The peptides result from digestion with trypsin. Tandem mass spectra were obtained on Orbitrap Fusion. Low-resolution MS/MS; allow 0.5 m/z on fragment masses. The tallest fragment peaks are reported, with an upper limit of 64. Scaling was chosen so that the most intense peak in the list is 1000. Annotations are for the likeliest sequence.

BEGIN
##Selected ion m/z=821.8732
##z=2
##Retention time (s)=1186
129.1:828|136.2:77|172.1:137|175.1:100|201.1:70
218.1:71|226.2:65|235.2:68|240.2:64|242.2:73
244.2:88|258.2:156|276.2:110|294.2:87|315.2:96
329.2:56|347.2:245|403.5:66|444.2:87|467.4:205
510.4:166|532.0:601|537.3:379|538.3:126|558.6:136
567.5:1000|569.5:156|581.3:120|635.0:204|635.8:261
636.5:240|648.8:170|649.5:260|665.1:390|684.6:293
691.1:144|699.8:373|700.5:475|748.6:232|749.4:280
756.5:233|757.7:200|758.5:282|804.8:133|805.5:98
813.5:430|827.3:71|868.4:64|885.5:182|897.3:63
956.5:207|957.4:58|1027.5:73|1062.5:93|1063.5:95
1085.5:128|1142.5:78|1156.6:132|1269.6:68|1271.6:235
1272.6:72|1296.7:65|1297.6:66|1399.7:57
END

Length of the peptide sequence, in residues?
It contains 13 residues.

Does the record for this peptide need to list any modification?
Negative.

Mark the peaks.
347.2 = y3 +AEK, 510.4 = y4 +Y, 581.3 = y5 +A, 294.2 = b2 +HR, 537.3 = b4 +QD, 403.5 = b6²⁺ +HM, 467.4 = b7²⁺ +Q, 1062.5 = b8 +E, 532.0 = b8²⁺, 567.5 = b9²⁺ +A, 1296.7 = b10 +Y, 648.8 = b10²⁺, 129.1 = y1-H2O, 258.2 = y2-H2O, 329.2 = y3-H2O, 276.2 = y2 or b2-H2O, 136.2 = Y immonium, 538.3 = b4 isotope, 1297.6 = b10 isotope

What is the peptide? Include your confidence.
HRQDHMQEAYAEK 0.99

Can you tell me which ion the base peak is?
The peak at m/z 567.5 is the ion b9²⁺, which here means the first 9 residues (HRQDHMQEA), charge 2+.

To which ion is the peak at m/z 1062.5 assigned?
Assignment for m/z 1062.5: b8, i.e. the first 8 residues (HRQDHMQE), charge 1+.

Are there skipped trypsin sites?
Yes, 1; the enzyme did not cut after R2.